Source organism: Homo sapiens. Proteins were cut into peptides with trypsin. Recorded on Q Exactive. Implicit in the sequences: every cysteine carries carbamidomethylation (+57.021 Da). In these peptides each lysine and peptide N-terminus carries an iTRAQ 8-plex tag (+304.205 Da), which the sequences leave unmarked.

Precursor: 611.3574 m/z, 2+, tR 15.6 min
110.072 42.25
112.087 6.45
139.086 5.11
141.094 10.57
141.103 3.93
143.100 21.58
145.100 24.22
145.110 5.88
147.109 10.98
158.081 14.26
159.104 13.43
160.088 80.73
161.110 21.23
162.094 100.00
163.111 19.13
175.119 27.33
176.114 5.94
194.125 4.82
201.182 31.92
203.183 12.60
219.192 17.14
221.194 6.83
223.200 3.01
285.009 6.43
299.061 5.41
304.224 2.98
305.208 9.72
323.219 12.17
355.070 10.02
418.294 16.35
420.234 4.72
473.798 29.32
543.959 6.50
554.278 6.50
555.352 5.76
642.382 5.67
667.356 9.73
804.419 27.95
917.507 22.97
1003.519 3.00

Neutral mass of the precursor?
Taking the proton mass 1.00728 off the m/z and then multiplying by 2 gives 1220.700 Da.

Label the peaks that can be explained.
175.119 is y1 +R, 554.278 is y4 +QHN, 667.356 is y5 +L, 804.419 is y6 +H, 418.294 is b1 +I, 555.352 is b2 +H, 110.072 is imm H, 112.087 is imm R-NH3

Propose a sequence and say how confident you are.
IHLQHNR
Est. probability: 0.95